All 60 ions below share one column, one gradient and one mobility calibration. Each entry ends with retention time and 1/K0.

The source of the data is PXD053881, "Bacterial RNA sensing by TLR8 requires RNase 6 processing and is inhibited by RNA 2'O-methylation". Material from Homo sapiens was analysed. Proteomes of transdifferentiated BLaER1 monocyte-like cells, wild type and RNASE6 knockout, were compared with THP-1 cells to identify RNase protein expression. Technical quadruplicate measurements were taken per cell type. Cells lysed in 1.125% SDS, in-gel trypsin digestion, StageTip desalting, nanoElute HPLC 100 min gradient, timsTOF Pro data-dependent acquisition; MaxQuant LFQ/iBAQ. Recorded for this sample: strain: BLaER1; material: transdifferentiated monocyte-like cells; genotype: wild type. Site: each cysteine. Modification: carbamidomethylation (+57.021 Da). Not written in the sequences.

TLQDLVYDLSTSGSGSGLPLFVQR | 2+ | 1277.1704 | 93.1 min | 1.320
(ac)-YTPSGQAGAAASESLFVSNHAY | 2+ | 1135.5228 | 73.1 min | 1.234
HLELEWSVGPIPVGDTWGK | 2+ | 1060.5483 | 83.5 min | 1.198
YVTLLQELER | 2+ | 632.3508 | 75.1 min | 0.933
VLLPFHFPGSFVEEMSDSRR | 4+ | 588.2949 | 83.9 min | 0.879
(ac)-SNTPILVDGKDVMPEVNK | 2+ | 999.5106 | 65.1 min | 1.147
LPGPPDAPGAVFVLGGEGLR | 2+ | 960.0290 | 83.4 min | 1.137
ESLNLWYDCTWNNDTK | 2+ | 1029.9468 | 75.3 min | 1.167
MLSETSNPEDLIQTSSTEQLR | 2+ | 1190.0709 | 68.6 min | 1.246
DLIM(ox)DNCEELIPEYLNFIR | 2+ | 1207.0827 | 92.4 min | 1.269
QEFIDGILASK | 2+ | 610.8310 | 66.6 min | 0.917
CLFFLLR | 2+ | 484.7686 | 83.2 min | 0.810
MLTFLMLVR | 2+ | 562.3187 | 87.3 min | 0.881
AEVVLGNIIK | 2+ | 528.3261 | 59.1 min | 0.850
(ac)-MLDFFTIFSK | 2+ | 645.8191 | 95.5 min | 0.924
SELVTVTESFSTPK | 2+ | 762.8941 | 60.9 min | 1.048
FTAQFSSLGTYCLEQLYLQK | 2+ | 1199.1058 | 86.1 min | 1.279
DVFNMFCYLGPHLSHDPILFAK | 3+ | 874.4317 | 89.1 min | 1.013
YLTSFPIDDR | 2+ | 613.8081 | 57.4 min | 0.915
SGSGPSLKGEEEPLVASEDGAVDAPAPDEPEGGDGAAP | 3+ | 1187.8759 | 64.6 min | 1.065
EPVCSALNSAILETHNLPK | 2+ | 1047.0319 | 69.5 min | 1.294
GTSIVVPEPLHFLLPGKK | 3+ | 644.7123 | 78.1 min | 0.897
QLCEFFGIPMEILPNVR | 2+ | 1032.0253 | 92.8 min | 1.182
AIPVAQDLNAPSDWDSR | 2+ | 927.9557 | 66.3 min | 1.112
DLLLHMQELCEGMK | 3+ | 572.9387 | 73.2 min | 0.805
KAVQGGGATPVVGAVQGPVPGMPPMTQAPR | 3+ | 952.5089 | 65.2 min | 1.005
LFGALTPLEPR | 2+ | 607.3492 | 70.5 min | 0.945
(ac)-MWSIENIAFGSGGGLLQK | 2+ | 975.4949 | 94.1 min | 1.147
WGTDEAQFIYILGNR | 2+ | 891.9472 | 85.0 min | 1.093
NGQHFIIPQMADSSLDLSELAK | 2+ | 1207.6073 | 82.4 min | 1.315
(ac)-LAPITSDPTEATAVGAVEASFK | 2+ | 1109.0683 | 85.3 min | 1.281
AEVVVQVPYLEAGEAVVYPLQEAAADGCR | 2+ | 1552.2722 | 89.5 min | 1.457
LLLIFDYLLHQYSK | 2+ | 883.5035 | 92.2 min | 1.167
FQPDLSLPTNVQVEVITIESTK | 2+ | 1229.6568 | 87.9 min | 1.350
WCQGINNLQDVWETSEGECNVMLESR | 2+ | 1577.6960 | 84.7 min | 1.435
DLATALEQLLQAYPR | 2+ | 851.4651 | 95.3 min | 1.093
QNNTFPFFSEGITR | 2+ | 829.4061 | 76.6 min | 1.054
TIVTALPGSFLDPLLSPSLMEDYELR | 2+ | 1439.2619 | 95.2 min | 1.469
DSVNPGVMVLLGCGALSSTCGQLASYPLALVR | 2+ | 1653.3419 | 95.0 min | 1.507
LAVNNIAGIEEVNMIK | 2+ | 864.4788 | 75.2 min | 1.083
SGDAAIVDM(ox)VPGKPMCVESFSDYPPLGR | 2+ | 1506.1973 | 77.4 min | 1.408
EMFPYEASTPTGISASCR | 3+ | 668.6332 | 62.4 min | 0.969
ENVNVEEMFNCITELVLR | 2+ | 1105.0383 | 95.3 min | 1.236
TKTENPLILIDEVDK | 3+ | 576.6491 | 71.1 min | 0.772
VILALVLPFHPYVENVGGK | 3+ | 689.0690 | 86.7 min | 0.979
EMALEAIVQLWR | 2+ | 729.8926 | 91.8 min | 0.973
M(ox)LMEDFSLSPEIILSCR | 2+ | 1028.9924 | 87.8 min | 1.178
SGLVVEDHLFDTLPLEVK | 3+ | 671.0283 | 84.1 min | 0.913
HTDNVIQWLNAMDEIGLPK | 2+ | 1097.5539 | 89.2 min | 1.232
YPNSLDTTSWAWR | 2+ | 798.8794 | 70.2 min | 1.023
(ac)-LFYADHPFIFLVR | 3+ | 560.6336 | 92.0 min | 0.854
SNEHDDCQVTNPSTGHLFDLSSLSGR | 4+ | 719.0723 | 65.9 min | 0.844
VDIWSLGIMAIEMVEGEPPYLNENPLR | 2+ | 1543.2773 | 95.5 min | 1.446
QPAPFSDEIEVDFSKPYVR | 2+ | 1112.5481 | 73.9 min | 1.348
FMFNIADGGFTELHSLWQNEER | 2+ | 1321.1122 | 88.9 min | 1.346
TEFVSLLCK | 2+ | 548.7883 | 61.2 min | 0.867
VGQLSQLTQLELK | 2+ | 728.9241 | 69.2 min | 1.003
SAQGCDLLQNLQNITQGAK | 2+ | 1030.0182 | 79.4 min | 1.171
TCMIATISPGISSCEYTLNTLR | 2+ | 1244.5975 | 79.0 min | 1.289
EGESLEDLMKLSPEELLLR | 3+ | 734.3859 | 90.4 min | 0.883